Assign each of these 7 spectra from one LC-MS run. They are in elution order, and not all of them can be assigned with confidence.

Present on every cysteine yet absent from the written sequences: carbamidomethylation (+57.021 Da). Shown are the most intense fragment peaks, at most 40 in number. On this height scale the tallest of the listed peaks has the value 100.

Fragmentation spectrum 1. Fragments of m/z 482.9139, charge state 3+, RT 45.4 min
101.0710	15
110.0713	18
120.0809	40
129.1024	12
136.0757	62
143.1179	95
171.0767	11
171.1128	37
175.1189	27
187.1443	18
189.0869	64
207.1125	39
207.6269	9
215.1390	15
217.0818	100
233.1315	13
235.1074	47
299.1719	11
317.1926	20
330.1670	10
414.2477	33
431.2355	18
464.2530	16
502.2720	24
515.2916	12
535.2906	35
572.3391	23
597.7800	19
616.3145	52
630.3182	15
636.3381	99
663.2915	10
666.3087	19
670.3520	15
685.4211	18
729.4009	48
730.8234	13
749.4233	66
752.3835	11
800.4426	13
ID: KQAVEGGFDTPAAR [highly likely]
Monoisotopic mass: 1445.7263 Da | Observed mass: 1445.720 Da
What each peak is: 175.1189 is y1, 317.1926 is y3, 414.2477 is y4, 207.6269 is y4++, 515.2916 is y5, 630.3182 is y6, 670.3520 is b7, 120.0809 is b2-H2O++, 101.0710 is Imm-Q
Another precursor seems to contribute: YALNAANAR (2+, m/z 482.25): 235.1074 is b2, 431.2355 is y4, 502.2720 is y5, 616.3145 is y6, 729.4009 is y7, 800.4426 is y8

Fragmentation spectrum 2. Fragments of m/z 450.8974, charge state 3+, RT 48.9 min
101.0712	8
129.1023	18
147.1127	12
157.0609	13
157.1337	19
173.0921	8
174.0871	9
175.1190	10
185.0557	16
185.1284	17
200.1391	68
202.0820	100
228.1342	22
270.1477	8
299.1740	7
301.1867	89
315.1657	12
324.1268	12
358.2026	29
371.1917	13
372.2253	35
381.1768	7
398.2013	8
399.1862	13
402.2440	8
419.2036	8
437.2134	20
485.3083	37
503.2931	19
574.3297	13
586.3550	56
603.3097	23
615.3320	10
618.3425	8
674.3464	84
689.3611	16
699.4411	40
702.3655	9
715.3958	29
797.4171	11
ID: EHGLPQDATNLR [highly likely]
Monoisotopic mass: 1349.6688 Da | Observed mass: 1349.670 Da
What each peak is: 175.1190 is y1, 402.2440 is y3, 503.2931 is y4, 574.3297 is y5, 689.3611 is y6, 324.1268 is b3, 437.2134 is b4, 419.2036 is b4-H2O, 101.0712 is Imm-Q
Another precursor seems to contribute: SNLTIAPGK (2+, m/z 450.76): 147.1127 is y1, 202.0820 is b2, 301.1867 is y3, 315.1657 is b3, 372.2253 is y4, 485.3083 is y5, 586.3550 is y6, 699.4411 is y7

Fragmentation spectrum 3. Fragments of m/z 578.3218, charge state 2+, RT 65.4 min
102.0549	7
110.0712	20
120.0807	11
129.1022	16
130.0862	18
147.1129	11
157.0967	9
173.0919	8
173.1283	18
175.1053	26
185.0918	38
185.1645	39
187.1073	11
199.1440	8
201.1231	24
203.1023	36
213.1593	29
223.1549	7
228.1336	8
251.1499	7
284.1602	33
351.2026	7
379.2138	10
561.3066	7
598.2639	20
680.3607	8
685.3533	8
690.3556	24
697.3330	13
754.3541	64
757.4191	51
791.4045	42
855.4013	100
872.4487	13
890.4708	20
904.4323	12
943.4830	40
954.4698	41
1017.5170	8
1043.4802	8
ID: VLADPELATAR [highly likely]
Monoisotopic mass: 1154.6295 Da | Observed mass: 1154.629 Da
What each peak is: 757.4191 is y7, 379.2138 is y7++, 872.4487 is y8, 943.4830 is y9, 213.1593 is b2, 185.1645 is a2, 102.0549 is Imm-E

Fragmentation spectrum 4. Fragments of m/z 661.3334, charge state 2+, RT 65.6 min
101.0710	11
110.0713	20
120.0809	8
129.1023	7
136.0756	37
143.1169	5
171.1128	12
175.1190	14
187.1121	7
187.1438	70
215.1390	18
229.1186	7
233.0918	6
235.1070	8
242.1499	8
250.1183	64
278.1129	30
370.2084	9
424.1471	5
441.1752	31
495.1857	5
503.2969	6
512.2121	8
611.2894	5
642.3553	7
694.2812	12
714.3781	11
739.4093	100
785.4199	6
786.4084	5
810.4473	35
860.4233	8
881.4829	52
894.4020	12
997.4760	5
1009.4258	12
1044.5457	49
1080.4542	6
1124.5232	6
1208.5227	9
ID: NYYAAPPQIER [almost certain]
Monoisotopic mass: 1320.6463 Da | Observed mass: 1320.652 Da
What each peak is: 175.1190 is y1, 642.3553 is y5, 739.4093 is y6, 370.2084 is y6++, 810.4473 is y7, 881.4829 is y8, 1044.5457 is y9, 278.1129 is b2, 441.1752 is b3, 512.2121 is b4, 424.1471 is b3-NH3, 495.1857 is b4-NH3, 250.1183 is a2, 235.1070 is internal YA, 242.1499 is internal QI, 101.0710 is Imm-Q, 136.0756 is Imm-Y

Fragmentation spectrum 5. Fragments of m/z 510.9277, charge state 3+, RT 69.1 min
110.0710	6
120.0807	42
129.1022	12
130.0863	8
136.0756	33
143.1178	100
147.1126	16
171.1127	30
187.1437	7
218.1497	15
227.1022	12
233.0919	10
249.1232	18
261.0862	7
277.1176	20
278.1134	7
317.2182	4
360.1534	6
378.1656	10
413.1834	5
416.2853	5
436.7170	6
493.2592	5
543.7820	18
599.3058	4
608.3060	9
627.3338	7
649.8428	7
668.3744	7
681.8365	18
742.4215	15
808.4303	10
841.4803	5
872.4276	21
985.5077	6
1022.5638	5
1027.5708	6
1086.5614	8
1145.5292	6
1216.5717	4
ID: YNPEWVGPLRGDK [highly likely]
Monoisotopic mass: 1529.7627 Da | Observed mass: 1529.761 Da
What each peak is: 147.1126 is y1, 742.4215 is y7, 841.4803 is y8, 1027.5708 is y9, 627.3338 is y11++, 278.1134 is b2, 129.1022 is y1-H2O, 130.0863 is y1-NH3, 668.3744 is y6-NH3, 261.0862 is b2-NH3, 413.1834 is internal PEW, 136.0756 is Imm-Y
Another precursor seems to contribute: AVFETLGM(ox)HDVVAK (3+, m/z 511.60): 171.1127 is b2, 218.1497 is y2, 317.2182 is y3, 416.2853 is y4, 872.4276 is y8, 985.5077 is y9, 1086.5614 is y10, 1216.5717 is b11

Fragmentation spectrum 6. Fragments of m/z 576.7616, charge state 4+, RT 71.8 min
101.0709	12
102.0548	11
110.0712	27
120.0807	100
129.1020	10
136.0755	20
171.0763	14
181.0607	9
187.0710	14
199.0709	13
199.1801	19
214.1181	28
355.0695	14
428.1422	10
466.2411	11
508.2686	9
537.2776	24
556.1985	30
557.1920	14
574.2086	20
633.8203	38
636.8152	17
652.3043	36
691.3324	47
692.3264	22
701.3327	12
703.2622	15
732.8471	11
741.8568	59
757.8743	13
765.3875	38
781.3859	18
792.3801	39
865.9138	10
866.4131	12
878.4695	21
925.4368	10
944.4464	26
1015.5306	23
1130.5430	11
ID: QSGDGEFTTDGGHHIIDASFGR [more likely than not]; else QSGDGEFTTDGGHHILDASFGR [less likely]
The sequence fits with Ile and with Leu.
Observed mass: 2303.017 Da
What each peak is (top candidate): 466.2411 is y4, 537.2776 is y5, 652.3043 is y6, 765.3875 is y7, 878.4695 is y8, 1015.5306 is y9, 508.2686 is y9++, 633.8203 is y12++, 691.3324 is y13++, 741.8568 is y14++, 792.3801 is y15++, 865.9138 is y16++, 574.2086 is b6, 732.8471 is y14-H2O++, 199.0709 is b2-NH3, 428.1422 is b5-NH3, 556.1985 is b6-H2O, 703.2622 is b7-H2O, 101.0709 is a1, 187.0710 is internal GE, 102.0548 is Imm-E, 110.0712 is Imm-H, 120.0807 is Imm-F, 866.4131 is y16++ iso1

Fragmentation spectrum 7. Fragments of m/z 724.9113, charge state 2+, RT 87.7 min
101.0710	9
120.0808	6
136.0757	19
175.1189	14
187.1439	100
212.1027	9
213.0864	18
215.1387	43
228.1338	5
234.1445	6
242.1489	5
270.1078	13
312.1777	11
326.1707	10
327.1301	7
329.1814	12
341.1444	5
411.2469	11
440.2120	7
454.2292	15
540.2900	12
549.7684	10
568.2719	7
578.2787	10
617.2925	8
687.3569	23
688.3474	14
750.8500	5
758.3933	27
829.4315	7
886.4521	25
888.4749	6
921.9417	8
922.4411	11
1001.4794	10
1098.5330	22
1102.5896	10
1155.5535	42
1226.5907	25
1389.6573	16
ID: RVGIDYALVDLSK [about even]
Observed mass: 1447.808 Da
What each peak is: 234.1445 is y2, 1102.5896 is b10, 687.3569 is b6-NH3, 758.3933 is b7-NH3, 136.0757 is Imm-Y
Another precursor seems to contribute: TLNPDLQYAGPDGAAFEVHR (3+, m/z 724.35): 175.1189 is y1, 215.1387 is b2, 312.1777 is y2, 329.1814 is b3, 411.2469 is y3, 540.2900 is y4, 829.4315 is y7, 886.4521 is y8, 1001.4794 is y9, 1098.5330 is y10, 1155.5535 is y11, 1226.5907 is y12, 1389.6573 is y13

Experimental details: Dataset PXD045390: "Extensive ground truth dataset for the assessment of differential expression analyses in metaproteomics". The peptides come from proteins digested with trypsin. Spectra were recorded on Orbitrap Exploris 480 using HCD fragmentation.